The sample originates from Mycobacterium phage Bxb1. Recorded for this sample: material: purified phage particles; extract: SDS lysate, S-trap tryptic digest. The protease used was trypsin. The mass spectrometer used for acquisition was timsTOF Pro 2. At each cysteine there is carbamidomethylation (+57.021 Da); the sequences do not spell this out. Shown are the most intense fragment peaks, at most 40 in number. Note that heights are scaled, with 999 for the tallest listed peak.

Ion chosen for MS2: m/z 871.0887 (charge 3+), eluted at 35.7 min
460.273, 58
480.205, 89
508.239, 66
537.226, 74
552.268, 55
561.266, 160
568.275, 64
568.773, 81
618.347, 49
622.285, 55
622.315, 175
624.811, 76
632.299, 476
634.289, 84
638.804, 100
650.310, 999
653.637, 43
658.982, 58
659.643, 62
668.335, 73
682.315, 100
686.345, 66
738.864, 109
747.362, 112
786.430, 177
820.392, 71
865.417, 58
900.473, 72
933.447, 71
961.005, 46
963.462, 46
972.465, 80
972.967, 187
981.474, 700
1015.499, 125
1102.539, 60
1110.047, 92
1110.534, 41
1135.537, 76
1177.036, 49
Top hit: AASYSGLPPQYLSSSSDNPASAEAIK (almost certain, 99%)
Molecular formula: C113H175N29O42
Calculated monoisotopic mass: 2610.2449 Da
Precursor error: -0.3 ppm
Matched intensity: 78%
Cleavages seen: 15 of 25
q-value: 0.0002
Source protein: Portal protein (11, Q9B0B0)
Location: 326-351
Protein's organism: Mycobacterium phage
Precursor neutral mass: 2610.244 Da
Peaks accounted for: 460.273: y(4); 618.347: y(6) +SA; 786.430: y(8) +PA; 900.473: y(9) +N; 1015.499: y(10) +D; 1102.539: y(11) +S; 638.804: y(13)²⁺ +SS; 682.315: y(14)²⁺ +S; 738.864: y(15)²⁺ +L; 820.392: y(16)²⁺ +Y; 981.474: y(19)²⁺ +PPQ; 1110.047: y(22)²⁺ +SGL; 480.205: b(5); 537.226: b(6) +G; 650.310: b(7) +L; 747.362: b(8) +P; 972.465: b(10) +PQ; 1135.537: b(11) +Y; 972.967: y(19)-NH3²⁺; 632.299: b(7)-H2O; 622.315: a(7); 865.417: parent-NH3³⁺; 686.345: int(PPQYLS)